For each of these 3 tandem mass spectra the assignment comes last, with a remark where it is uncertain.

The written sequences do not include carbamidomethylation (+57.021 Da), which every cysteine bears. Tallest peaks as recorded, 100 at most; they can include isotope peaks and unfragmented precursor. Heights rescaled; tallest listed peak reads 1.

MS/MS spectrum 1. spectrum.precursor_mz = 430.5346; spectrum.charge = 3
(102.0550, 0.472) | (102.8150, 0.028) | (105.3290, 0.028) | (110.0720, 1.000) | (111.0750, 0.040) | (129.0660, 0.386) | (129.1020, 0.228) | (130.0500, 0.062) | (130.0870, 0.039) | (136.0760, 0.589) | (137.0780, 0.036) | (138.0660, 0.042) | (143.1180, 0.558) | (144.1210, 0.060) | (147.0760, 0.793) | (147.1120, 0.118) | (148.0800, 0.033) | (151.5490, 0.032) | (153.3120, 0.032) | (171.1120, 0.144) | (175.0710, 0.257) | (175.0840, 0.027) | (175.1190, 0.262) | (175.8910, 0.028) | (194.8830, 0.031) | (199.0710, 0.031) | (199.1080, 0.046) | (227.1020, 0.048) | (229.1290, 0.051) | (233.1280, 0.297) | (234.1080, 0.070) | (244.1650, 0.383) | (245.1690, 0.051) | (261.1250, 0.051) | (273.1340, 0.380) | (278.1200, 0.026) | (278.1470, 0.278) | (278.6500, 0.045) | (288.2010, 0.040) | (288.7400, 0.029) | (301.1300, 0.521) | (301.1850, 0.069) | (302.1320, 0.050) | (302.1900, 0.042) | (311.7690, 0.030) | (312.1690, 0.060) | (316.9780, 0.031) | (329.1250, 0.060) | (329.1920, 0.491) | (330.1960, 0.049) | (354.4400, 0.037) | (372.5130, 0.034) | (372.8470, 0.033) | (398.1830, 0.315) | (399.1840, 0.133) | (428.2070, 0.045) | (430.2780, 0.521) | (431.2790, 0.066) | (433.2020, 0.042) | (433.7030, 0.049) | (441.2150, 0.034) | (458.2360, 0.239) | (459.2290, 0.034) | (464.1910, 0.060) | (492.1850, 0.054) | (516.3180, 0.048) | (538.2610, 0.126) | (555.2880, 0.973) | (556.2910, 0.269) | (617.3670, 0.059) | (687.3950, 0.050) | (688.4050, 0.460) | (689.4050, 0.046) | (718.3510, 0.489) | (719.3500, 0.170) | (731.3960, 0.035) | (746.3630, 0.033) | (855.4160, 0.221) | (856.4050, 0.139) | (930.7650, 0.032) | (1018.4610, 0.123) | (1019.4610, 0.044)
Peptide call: SSPYHYPEGPR, very high
Assignments:
| m/z | ion |
|---|---|
| 175.1190 | y1+ |
| 329.1920 | y3+ |
| 458.2360 | y4+ |
| 555.2880 | y5+ |
| 278.1470 | y5++ |
| 718.3510 | y6+ |
| 855.4160 | y7+ |
| 428.2070 | y7++ |
| 1018.4610 | y8+ |
| 372.5130 | y9+++ |
| 175.0710 | b2+ |
| 312.1690 | y3-NH3+ |
| 441.2150 | y4-NH3+ |
| 538.2610 | y5-NH3+ |
| 147.0760 | a2+ |
| 199.1080 | int. PE-CO |
| 227.1020 | int. PE |
| 233.1280 | int. PY-CO |
| 261.1250 | int. PY |
| 273.1340 | int. YH-CO |
| 301.1300 | int. YH |
| 398.1830 | int. PYH |
| 464.1910 | int. YHY |
| 102.0550 | imm(E) |
| 110.0720 | imm(H) |
| 136.0760 | imm(Y) |
| 111.0750 | imm(H) isotope |
| 137.0780 | imm(Y) isotope |
| 148.0800 | a2+ isotope |
| 278.6500 | y5++ isotope |
| 302.1320 | int. YH isotope |
| 330.1960 | y3+ isotope |
| 372.8470 | y9+++ isotope |
| 399.1840 | int. PYH isotope |
| 556.2910 | y5+ isotope |
| 719.3500 | y6+ isotope |
| 1019.4610 | y8+ isotope |

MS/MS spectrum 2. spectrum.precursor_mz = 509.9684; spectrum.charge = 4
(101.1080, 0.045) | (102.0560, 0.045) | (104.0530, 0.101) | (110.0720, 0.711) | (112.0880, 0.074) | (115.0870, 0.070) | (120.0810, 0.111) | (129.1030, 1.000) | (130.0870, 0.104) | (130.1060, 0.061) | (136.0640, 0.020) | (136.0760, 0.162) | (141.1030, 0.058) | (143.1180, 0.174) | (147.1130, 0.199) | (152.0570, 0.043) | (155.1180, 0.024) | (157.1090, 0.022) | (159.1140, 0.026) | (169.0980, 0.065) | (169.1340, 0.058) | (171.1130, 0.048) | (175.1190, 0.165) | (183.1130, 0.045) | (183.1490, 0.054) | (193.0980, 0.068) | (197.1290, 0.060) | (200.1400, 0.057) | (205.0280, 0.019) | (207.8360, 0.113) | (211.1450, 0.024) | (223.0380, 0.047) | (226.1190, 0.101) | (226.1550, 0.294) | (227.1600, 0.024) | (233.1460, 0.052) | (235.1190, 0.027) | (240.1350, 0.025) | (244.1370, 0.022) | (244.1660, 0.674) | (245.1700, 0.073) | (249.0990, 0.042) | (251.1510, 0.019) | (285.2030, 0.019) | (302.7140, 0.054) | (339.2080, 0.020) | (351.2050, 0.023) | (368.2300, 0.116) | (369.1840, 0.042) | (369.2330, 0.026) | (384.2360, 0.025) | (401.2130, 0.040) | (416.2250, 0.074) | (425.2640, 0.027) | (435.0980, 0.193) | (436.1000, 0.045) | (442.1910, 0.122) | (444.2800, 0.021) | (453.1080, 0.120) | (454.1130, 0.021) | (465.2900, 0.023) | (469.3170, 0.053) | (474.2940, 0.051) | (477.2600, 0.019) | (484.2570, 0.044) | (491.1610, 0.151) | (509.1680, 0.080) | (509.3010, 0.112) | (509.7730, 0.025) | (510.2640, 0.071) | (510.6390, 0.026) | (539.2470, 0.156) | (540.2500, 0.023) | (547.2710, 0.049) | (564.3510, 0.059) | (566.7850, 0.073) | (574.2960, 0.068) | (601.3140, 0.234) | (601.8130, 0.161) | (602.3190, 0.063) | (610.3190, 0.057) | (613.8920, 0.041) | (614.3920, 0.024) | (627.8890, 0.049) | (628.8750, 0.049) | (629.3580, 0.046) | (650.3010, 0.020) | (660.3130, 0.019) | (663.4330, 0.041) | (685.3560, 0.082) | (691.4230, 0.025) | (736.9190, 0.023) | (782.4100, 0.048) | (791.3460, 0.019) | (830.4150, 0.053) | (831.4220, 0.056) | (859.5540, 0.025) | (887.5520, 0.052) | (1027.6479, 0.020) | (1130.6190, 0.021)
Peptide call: GYGMHRDS(+79.97)PTAHVMPGSR isolated at M+1, very low; alternatively KASVSHS(+79.97)SMGGHGGGMGGMPK, very low; alternatively GY(+79.97)GMHRDSPTAHVMPGSR isolated at M+1, very low
Assignments, taking the likeliest candidate:
| m/z | ion |
|---|---|
| 175.1190 | y1+ |
| 416.2250 | y4+ |
| 547.2710 | y5+ |
| 157.1090 | y1-H2O+ |
| 193.0980 | a2+ |
| 104.0530 | imm(M) |
| 110.0720 | imm(H) |
| 112.0880 | imm(R-NH3) |
| 136.0760 | imm(Y) |

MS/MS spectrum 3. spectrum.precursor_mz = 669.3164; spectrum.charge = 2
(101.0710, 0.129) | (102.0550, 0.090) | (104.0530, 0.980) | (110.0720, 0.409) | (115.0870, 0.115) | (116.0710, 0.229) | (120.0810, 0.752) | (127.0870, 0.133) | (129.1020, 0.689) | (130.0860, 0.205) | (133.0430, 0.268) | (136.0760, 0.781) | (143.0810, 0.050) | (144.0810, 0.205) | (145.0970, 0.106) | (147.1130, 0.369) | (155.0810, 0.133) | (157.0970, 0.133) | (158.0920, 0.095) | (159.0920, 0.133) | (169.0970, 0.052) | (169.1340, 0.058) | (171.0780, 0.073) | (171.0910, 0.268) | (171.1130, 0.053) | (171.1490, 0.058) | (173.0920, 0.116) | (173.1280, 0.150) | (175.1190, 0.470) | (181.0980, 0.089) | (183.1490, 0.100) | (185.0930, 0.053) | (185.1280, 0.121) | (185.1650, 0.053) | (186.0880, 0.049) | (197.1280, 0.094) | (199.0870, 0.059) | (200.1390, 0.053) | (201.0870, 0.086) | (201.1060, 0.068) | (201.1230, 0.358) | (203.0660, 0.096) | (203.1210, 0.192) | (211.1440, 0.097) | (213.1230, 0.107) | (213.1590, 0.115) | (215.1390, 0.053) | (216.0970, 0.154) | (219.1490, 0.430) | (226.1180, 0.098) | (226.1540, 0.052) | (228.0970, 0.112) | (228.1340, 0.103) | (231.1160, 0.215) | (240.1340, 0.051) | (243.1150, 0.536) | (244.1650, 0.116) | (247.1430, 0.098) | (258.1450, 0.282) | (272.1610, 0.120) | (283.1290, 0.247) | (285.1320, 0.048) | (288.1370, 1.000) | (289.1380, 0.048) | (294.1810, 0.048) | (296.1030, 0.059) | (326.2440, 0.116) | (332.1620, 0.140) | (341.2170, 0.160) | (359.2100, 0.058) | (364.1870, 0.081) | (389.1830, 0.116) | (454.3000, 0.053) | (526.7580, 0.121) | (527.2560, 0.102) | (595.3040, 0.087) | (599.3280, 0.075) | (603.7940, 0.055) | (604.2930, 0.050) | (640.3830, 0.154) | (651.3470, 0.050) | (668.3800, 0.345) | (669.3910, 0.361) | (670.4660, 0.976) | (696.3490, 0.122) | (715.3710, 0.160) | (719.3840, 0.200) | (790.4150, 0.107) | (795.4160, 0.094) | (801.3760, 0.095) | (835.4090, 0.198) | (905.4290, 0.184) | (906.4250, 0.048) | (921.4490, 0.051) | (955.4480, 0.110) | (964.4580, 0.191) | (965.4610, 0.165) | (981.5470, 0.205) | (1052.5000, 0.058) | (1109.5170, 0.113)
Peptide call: MPGPCVTAAYE(+14.02)K, moderate
Assignments:
| m/z | ion |
|---|---|
| 147.1130 | y1+ |
| 595.3040 | y5+ |
| 696.3490 | y6+ |
| 795.4160 | y7+ |
| 955.4480 | y8+ |
| 1052.5000 | y9+ |
| 526.7580 | y9++ |
| 1109.5170 | y10+ |
| 603.7940 | y11++ |
| 129.1020 | y1-H2O+ |
| 130.0860 | y1-NH3+ |
| 272.1610 | y2-H2O+ |
| 201.1060 | a2+ |
| 104.0530 | imm(M) |
| 133.0430 | imm(C(cam)) |
| 136.0760 | imm(Y) |
| 527.2560 | y9++ isotope |
| 604.2930 | y11++ isotope |

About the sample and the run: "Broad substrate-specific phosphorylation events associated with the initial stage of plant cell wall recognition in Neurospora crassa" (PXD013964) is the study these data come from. In terms of species, the sample is from Neurospora crassa. Cleaved with trypsin. The instrument used was Q Exactive.